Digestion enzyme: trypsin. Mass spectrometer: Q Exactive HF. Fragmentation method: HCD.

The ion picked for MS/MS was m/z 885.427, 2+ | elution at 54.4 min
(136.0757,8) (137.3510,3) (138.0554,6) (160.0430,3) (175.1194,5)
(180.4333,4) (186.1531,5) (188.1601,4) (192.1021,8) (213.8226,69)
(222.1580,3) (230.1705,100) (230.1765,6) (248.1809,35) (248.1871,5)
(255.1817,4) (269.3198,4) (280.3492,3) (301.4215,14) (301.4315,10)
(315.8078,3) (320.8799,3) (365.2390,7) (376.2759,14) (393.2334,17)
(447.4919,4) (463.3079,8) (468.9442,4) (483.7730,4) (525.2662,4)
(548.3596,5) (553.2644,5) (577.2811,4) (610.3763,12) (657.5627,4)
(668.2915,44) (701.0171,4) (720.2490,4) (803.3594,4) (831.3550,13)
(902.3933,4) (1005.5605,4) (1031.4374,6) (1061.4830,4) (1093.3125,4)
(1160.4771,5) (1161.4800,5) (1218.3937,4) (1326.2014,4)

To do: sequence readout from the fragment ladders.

For precursor m/z 885.427 and charge 2+: neutral mass 1768.839 Da.

The y-ion series, read from the C-terminus, with a start of 19.018 (water plus a proton):
y1 376.2759: +357.2581 = K(+229.16)
y2 463.3079: +87.0320 = S
y3 610.3763: +147.0684 = F
Interval from the last y ion to the full peptide (MH+): 1159.47 = a gap that this step does not resolve

From the N-terminus, the b series, with one proton (1.007) as its origin:
b1 393.2334: +392.2261 = Y with the terminal +229.16
b2 553.2644: +160.0310 = C(+57.02)
b3 668.2915: +115.0271 = D
b4 831.3550: +163.0635 = Y
b5 902.3933: +71.0383 = A
b6 1031.4374: +129.0441 = E
b7 1160.4771: +129.0397 = E
Spacing between the final b ion and MH+ minus water: 591.36 = a gap that this step does not resolve

The peptide matched here is [TMT6plex]-YC[Carbamidomethyl]DYAEEFSK[TMT6plex]; its mass is calculated as 1768.838 Da.

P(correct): 99%
What each peak is: 230.1705: intact tag, 668.2915: b3, 393.2334: b1, 376.2759: y1, 831.3550: b4, 610.3763: y3, 463.3079: y2, 136.0757: imm(Y), 365.2390: a1, 1031.4374: b6, 1161.4800: b7 isotope, 1160.4771: b7, 553.2644: b2, 525.2662: a2, 803.3594: a4, 902.3933: b5